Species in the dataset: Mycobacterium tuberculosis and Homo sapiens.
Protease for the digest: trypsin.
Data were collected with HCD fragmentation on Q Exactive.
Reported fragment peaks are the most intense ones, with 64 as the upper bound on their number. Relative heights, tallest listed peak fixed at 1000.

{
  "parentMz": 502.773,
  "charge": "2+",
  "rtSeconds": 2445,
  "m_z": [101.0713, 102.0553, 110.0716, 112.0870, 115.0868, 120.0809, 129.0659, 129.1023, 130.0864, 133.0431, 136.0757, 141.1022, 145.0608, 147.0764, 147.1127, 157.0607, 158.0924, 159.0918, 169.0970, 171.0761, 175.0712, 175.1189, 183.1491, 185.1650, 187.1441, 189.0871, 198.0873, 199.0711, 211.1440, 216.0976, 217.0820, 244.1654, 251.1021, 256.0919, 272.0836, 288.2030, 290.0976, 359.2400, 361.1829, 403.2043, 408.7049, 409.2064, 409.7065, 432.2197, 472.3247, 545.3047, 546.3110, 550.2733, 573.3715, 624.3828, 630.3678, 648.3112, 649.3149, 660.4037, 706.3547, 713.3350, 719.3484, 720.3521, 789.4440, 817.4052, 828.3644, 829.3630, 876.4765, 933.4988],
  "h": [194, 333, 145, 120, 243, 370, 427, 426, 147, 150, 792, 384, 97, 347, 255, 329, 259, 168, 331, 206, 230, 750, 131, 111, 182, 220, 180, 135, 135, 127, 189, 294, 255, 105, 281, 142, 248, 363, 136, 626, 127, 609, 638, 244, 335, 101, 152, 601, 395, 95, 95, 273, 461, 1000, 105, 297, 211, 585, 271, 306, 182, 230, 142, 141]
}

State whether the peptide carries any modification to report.
No modifications to list.

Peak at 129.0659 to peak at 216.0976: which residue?
The observed gap, 87.0317, agrees with the residue mass of serine (S), 87.0320.

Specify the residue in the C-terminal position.
R, arginine.

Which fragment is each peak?
101.0713: a(2), 102.0553: E immonium, 112.0870: R-NH3 immonium, 129.0659: b(2), 158.0924: y(1)-NH3, 175.1189: y(1), 198.0873: b(3)-H2O, 216.0976: b(3), 288.2030: y(2), 359.2400: y(3), 472.3247: y(4), 573.3715: y(5), 660.4037: y(6), 789.4440: y(7), 876.4765: y(8), 933.4988: y(9)

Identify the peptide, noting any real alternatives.
AGSESTLALR - almost certain

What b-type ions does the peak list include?
b2 and b3.

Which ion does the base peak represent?
At m/z 660.4037 the ion is y(6), which denotes the last 6 residues (STLALR), charge 1+.